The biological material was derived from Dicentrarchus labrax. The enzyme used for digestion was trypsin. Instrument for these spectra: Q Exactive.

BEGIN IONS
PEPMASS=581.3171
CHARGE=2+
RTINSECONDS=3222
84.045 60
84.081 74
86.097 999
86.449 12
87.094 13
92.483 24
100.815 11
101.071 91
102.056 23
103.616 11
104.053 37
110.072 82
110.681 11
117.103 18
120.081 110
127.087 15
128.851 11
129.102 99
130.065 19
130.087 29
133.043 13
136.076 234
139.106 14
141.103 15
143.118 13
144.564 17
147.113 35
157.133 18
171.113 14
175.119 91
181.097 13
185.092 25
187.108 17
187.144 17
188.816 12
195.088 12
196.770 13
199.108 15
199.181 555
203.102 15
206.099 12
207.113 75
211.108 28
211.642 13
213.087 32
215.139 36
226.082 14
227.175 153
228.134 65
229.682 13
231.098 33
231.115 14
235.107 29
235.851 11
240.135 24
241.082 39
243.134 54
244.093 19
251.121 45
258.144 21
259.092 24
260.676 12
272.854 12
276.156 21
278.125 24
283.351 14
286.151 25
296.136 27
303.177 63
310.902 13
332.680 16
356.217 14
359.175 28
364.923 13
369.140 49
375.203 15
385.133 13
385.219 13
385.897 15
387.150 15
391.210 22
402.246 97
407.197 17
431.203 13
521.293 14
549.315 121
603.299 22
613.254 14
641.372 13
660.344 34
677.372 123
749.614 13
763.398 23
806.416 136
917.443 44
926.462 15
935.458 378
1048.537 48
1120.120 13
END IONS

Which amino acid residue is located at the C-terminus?
R (arginine).

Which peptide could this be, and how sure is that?
IIEEQFVQR
How sure: 0.99
Alternative assignments: none found

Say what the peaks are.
[(86.097, "imm. L/I"), (199.181, "a2"), (935.458, "y7"), (227.175, "b2"), (806.416, "y6"), (677.372, "y5"), (549.315, "y4"), (120.081, "imm. F"), (402.246, "y3"), (175.119, "y1"), (101.071, "imm. Q"), (228.134, "int. VQ"), (303.177, "y2"), (84.045, "imm. E-H2O"), (243.134, "int. IE"), (369.140, "int. EEQ-H2O"), (1048.537, "y8"), (917.443, "y7-H2O"), (241.082, "int. EE-H2O"), (215.139, "int. IE-CO"), (660.344, "y5-NH3"), (231.098, "int. EE-CO"), (286.151, "y2-NH3"), (259.092, "int. EE"), (102.056, "imm. E"), (375.203, "int. QFV"), (387.150, "int. EEQ"), (356.217, "b3"), (385.219, "y3-NH3")]

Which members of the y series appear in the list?
y1, y2, y3, y4, y5, y6, y7 and y8.

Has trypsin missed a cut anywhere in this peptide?
It has none.

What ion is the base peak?
Ion imm. L/I is the peak at m/z 86.097: the immonium ion of leucine or isoleucine.